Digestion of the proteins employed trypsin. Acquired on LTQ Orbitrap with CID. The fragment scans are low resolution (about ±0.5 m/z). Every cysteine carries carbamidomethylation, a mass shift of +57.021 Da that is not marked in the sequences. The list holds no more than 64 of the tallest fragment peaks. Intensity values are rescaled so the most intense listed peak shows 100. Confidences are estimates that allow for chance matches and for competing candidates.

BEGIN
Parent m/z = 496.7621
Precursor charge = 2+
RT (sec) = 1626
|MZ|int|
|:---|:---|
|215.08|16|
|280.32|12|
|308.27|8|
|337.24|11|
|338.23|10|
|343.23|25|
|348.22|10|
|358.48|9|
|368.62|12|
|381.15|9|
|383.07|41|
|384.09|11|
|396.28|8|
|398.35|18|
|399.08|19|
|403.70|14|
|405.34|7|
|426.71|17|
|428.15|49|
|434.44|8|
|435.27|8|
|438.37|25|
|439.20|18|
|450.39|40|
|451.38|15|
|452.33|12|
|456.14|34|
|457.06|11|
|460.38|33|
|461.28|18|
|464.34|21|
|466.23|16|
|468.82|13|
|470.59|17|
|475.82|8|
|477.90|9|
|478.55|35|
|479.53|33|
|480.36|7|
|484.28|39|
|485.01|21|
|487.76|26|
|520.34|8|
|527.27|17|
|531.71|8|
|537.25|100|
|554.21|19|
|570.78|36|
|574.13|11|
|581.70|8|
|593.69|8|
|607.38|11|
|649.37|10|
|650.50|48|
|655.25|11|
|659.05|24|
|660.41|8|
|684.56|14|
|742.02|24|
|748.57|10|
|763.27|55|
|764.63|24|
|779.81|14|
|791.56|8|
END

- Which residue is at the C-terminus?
  Arginine, R.

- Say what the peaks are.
  466.23 [y3]; 537.25 [y4]; 650.50 [y5]; 763.27 [y6]; 343.23 [b3]; 456.14 [b4]; 527.27 [b5]; 655.25 [b6]; 487.76 [parent-H2O^2+]; 457.06 [b4 isotope]

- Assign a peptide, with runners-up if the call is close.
  NDLLAQYR (very high)

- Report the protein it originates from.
  Cell division protein ZapA (ACWI_21310, A0A1F2PG76, Acetobacterium wieringae), residues 125 to 132 (shared; other genes: 1).

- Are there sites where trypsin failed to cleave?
  None.

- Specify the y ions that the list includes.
  y3, y4, y5 and y6.